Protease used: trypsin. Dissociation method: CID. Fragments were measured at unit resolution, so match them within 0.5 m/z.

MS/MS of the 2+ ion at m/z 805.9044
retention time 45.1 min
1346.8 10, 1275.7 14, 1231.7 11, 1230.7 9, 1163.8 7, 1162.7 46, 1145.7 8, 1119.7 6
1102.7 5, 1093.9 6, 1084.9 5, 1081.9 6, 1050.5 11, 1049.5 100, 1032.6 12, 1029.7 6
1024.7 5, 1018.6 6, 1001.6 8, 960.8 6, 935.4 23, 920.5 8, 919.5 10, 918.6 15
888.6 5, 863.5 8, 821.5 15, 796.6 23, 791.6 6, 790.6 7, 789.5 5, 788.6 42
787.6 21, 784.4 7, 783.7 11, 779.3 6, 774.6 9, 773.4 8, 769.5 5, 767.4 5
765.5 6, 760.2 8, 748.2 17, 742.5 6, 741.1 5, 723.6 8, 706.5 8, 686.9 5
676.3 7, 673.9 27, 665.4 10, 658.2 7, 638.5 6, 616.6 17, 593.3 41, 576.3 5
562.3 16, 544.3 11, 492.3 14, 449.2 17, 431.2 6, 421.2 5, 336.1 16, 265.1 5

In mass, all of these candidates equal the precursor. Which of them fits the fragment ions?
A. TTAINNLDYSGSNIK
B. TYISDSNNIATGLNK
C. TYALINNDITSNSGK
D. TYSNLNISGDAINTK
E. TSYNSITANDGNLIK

TYALINNDITSNSGK, option C. Per candidate, the matched b and y ions number 1 for A, 4 for B, 19 for C, 6 for D and 4 for E.

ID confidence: firm, 99%
Explained peaks:
1049.5 y10
1162.7 y11
593.3 y6
673.9 y13 2+
935.4 y9
449.2 b4
336.1 b3
562.3 b5
821.5 y8
918.6 y9-NH3
492.3 y5
1275.7 y12
1032.6 y10-NH3
544.3 b5-H2O
1050.5 y10 iso1
919.5 y9-NH3 iso1
1346.8 y13
773.4 b7-NH3
706.5 y7
1001.6 b9-NH3
1145.7 y11-NH3
1163.8 y11 iso1
790.6 b7
676.3 b6
431.2 b4-H2O
1018.6 b9
638.5 y12 2+
1119.7 b10
265.1 b2
576.3 y6-NH3
888.6 b8-NH3
421.2 a4
1102.7 b10-NH3